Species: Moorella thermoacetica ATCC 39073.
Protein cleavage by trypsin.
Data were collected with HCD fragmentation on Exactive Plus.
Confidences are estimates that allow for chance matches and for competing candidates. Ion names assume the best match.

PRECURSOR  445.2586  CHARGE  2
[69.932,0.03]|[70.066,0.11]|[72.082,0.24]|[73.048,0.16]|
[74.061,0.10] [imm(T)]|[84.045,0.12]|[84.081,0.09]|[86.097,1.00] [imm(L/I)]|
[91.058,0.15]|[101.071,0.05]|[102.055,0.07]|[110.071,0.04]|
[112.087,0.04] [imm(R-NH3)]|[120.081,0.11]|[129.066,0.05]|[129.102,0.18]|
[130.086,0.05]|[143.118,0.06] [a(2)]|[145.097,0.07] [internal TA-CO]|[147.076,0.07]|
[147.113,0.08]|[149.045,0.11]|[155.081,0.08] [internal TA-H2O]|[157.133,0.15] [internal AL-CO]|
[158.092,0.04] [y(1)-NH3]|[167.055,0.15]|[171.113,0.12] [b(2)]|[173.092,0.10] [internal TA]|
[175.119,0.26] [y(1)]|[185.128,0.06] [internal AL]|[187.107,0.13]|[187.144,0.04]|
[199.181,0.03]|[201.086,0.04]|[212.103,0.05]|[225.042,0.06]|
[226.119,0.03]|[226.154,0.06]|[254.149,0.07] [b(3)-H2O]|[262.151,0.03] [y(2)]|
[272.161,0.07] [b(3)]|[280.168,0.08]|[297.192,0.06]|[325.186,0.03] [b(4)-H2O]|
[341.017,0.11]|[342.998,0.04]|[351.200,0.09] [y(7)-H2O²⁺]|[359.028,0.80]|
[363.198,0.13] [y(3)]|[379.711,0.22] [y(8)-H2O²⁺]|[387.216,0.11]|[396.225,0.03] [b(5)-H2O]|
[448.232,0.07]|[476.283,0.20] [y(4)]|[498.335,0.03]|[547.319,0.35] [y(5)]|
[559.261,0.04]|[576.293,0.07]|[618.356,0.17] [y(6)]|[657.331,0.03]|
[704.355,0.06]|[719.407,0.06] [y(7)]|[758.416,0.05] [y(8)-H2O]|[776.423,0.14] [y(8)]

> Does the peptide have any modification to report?
No, none to report.

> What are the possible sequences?
1) LGTAALTSR 0.99

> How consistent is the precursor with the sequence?
The computed m/z is 445.2587; the error is therefore -0.3 ppm.